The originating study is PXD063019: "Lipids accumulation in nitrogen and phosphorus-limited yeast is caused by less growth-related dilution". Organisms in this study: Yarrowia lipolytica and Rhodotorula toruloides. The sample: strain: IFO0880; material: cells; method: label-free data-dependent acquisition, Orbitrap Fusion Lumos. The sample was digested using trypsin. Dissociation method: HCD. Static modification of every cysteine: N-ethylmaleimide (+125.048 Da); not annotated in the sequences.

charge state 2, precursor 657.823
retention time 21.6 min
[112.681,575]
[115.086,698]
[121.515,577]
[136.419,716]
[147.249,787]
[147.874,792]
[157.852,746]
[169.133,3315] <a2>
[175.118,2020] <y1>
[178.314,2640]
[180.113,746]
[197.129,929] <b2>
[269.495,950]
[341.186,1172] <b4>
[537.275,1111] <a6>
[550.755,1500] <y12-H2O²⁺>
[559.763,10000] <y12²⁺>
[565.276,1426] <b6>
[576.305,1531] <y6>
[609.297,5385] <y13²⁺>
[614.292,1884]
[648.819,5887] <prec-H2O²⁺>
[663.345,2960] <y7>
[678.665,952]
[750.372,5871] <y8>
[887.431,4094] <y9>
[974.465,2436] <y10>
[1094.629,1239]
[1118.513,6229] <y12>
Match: PVGSSHSSGSSAVR
Assignment confidence: 0.99
Molecular formula: C52H87N19O21
Intensity explained: 81%
Cleavages seen: 8 of 13
Measured neutral mass: 1313.631 Da
Order taken from the database: G3-S4, G9-V13